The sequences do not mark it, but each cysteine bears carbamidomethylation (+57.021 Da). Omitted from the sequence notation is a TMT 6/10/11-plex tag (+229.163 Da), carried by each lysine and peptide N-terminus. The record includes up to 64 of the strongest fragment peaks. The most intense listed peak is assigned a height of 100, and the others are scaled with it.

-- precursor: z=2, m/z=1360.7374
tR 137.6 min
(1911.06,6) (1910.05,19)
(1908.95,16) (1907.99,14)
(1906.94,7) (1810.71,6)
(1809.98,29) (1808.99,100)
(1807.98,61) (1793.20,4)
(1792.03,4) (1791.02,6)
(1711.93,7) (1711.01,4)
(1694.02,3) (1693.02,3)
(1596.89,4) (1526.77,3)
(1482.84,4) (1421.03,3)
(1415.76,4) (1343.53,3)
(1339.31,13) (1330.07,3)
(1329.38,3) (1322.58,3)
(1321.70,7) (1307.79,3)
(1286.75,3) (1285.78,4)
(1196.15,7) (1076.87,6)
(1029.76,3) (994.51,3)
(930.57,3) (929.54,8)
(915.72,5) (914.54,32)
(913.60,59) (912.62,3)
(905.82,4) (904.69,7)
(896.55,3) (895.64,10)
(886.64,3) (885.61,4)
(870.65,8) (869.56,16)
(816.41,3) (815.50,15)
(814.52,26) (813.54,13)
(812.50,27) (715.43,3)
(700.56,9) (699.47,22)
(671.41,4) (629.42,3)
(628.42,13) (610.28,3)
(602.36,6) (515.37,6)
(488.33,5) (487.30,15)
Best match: TPSLALTPPQAEQEVDVLDVNVR (0.99)
PTMs: only the fixed ones
Chemical formula: C116[13C]4H199N30[15N]O40
Theoretical neutral mass: 2719.4595 Da
Matched intensity: 60%
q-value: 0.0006
Species: Homo sapiens
Order taken from the database: T1-S3, P9-E12, Q13-E14, D19-R23
Matched peaks:
1807.98,y16
913.60,b7
914.54,b7 iso1
812.50,b6
814.52,y7
699.47,b5
1910.05,y17 iso1
1908.95,y17
487.30,y4 or a3
815.50,y7 iso1
628.42,b4
813.54,b6 iso1
895.64,b7-18 or y16-18^2
700.56,b5 iso1
929.54,y8
904.69,y16^2
1906.94,b16
1791.02,y16-17
515.37,b3
602.36,y5
1285.78,y11
1711.01,y15
671.41,a5
885.61,a7
1792.03,b15
1793.20,b15 iso1
1596.89,y14-17
610.28,b4-18
1286.75,y11 iso1
715.43,y6
930.57,y8 iso1
1694.02,b14 iso1
629.42,b4 iso1
1693.02,b14

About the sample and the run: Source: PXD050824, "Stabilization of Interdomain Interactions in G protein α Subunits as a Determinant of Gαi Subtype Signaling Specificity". The sample derives from Homo sapiens. The protease here was trypsin. The spectra come from Orbitrap Fusion, and fragmentation was by CID. Low-resolution MS/MS; allow 0.5 m/z on fragment masses.